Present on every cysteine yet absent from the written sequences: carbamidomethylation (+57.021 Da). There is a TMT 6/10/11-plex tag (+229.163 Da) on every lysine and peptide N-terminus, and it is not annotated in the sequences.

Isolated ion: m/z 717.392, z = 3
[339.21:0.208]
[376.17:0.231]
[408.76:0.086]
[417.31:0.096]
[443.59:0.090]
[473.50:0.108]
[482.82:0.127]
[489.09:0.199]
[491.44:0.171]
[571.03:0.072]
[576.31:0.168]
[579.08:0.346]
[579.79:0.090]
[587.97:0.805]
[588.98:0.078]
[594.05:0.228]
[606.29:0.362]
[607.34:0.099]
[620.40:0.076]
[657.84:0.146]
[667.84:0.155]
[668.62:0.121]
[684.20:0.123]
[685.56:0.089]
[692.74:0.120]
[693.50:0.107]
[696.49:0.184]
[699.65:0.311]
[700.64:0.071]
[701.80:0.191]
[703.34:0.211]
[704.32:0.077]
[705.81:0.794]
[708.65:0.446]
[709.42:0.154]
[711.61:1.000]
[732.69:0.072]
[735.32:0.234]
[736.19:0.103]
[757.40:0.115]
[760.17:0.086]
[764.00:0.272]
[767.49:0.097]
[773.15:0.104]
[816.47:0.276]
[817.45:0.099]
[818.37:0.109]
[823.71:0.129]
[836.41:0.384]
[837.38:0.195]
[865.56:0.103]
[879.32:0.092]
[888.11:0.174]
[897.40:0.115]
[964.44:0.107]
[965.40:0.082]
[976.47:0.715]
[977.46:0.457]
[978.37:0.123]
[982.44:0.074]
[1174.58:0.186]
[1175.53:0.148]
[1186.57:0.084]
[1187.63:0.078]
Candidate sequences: {"IVFNLCPLQTEDDK": "99%"}
Calculated mass: 2149.1495 Da; Intensity explained: 63%; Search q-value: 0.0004; Source protein: Gem-associated protein 5 (GEMIN5, Q8TEQ6); Position in protein: 336-349; Protein's organism: Homo sapiens
What each peak is:
y1 376.17
y6++ 482.82
y8++ 587.97
b8++ 594.05
y3 606.29
y3 iso1 607.34
b9++ 657.84
y9++ 667.84
b10-H2O++ 699.65
b4 703.34
b4 iso1 704.32
b10++ 708.65
prec-H2O+++ 711.61
y4 735.32
y4 iso1 736.19
b11-H2O++ 764.00
b11++ 773.15
b5 816.47
b5 iso1 817.45
y5-H2O 818.37
y5 836.41
y5 iso1 837.38
b13++ 888.11
y6 964.44
y6 iso1 965.40
b6 976.47
b6 iso1 977.46
y8 1174.58
y8 iso1 1175.53
b8 1186.57
b8 iso1 1187.63

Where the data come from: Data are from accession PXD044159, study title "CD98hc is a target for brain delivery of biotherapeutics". Sample origin: Homo sapiens. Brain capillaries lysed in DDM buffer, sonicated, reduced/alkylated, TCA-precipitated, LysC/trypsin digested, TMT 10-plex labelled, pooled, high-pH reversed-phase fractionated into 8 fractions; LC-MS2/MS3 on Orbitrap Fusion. Enzyme: trypsin. The peptide ions were fragmented by CID; the mass spectrometer was Orbitrap Fusion. Fragment tolerance: 0.5 m/z.